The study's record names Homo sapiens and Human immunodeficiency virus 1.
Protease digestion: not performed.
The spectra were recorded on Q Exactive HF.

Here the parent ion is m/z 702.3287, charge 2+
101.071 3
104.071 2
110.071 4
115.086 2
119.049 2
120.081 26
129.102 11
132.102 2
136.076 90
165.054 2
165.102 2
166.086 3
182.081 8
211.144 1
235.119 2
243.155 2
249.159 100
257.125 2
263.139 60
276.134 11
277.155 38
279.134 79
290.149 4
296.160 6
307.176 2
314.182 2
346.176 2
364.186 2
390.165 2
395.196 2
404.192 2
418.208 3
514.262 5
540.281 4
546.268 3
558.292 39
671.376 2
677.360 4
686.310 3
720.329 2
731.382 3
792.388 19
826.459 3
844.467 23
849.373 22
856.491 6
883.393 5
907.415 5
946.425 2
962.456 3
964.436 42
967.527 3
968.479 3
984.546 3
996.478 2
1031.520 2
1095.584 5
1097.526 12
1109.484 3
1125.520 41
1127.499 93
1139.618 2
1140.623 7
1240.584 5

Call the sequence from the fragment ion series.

For the precursor at m/z 702.3287 in charge state 2+, the neutral mass is 1402.643 Da.

y series, read from the C-terminus, starting from water plus a proton (19.018):
y1 182.081: +163.063 = Y
y2 279.134: +97.053 = P
y? 677.360: +398.226 = an unresolved gap
y? 792.388: +115.028 = D
y? 907.415: +115.027 = D
y? 964.436: +57.021 = G
y? 1127.499: +163.063 = Y
y? 1240.584: +113.085 = L/I
Remaining mass between the last y ion and MH+: 163.07 = Y

b ions: N-terminus first, starting mass one proton (1.007):
b2 277.155: +276.148 = tentatively L/I + Y, order unknown
b? 883.393: +606.238 = an unresolved gap
b? 996.478: +113.085 = L/I
b? 1125.520: +129.042 = E
From the end of the b ladder to the whole peptide (MH+, less water): 260.12 = tentatively L/I + M(+15.99), or P + Y, order unknown

b 883.393 plus y 677.360 differs from the neutral mass plus two protons by 156.10 = R

So the match is YLYGDDRIEPY, and its mass works out to 1402.640 Da. These steps cannot tell L from I.

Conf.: confident
Ions assigned:
182.081 → y1
279.134 → y2
677.360 → y5
792.388 → y6
907.415 → y7
964.436 → y8
1127.499 → y9
1240.584 → y10
277.155 → b2
883.393 → b7
996.478 → b8
1125.520 → b9
390.165 → y3-H2O
946.425 → y8-H2O
1109.484 → y9-H2O
249.159 → a2
968.479 → a8
1097.526 → a9
514.262 → internal DRIE
136.076 → imm(Y)
Probable second peptide in the scan: AAFQQGKIPPTPF (2+, m/z 701.38): y1 166.086, y2 263.139, b3 290.149, y3 364.186, b4 418.208, b5 546.268, y5 558.292, y6 671.376, b7 731.382, b8 844.467, y8 856.491, y9 984.546, b11 1139.618